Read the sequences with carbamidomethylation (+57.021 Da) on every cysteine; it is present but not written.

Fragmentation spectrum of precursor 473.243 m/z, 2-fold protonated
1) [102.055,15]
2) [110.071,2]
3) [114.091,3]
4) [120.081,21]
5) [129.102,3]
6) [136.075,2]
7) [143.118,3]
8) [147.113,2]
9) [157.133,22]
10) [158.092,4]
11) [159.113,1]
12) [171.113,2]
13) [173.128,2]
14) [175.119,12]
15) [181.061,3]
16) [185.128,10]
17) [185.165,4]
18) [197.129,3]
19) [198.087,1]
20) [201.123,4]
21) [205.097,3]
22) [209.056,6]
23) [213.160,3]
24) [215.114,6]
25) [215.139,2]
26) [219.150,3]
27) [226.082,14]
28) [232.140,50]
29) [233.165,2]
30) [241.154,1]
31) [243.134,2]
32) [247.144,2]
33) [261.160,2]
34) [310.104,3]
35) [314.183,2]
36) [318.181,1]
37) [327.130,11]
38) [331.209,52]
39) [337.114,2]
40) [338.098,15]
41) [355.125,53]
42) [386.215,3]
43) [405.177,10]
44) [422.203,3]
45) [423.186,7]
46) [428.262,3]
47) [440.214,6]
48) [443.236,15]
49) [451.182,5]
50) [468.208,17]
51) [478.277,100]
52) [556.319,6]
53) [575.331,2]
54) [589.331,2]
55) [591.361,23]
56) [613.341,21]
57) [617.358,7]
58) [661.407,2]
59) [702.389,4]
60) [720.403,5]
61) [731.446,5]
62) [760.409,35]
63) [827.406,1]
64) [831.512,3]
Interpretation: (-17.03)-QNELFVGR (99%)
Modifications: cyclisation to pyroglutamate on the N-terminus
Calculated mass: 944.4716 Da
Bond coverage: 6 of 7
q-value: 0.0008
Neutral mass: 944.471 Da
Fragment ions: 478.277 [y_4], 355.125 [b_3], 331.209 [y_3], 232.140 [y_2], 591.361 [y_5], 120.081 [immonium F], 468.208 [b_4], 102.055 [immonium E], 338.098 [b_3-NH3], 226.082 [b_2], 175.119 [y_1], 327.130 [a_3], 215.114 [y_2-NH3], 209.056 [b_2-NH3], 440.214 [a_4], 451.182 [b_4-NH3], 720.403 [y_6], 158.092 [y_1-NH3], 702.389 [y_6-H2O], 219.150 [int(FV-CO)], 215.139 [int(EL-CO)], 233.165 [int(LF-CO)], 261.160 [int(LF)], 337.114 [b_3-H2O], 314.183 [y_3-NH3], 243.134 [int(EL)], 247.144 [int(FV)], 198.087 [a_2]

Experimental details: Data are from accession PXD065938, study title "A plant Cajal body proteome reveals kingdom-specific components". Species: Nicotiana benthamiana. Sample conditions: material: leaf nuclear fractions and isolated Cajal bodies; extract: fluorescence-activated sorted nuclei and particles, crosslink reversed; method: label-free, Orbitrap Exploris 480, top20 HCD; pooled peak list. Proteolysis: trypsin. Fragment m/z values are singly charged equivalents where a charge could be assigned, and as recorded otherwise.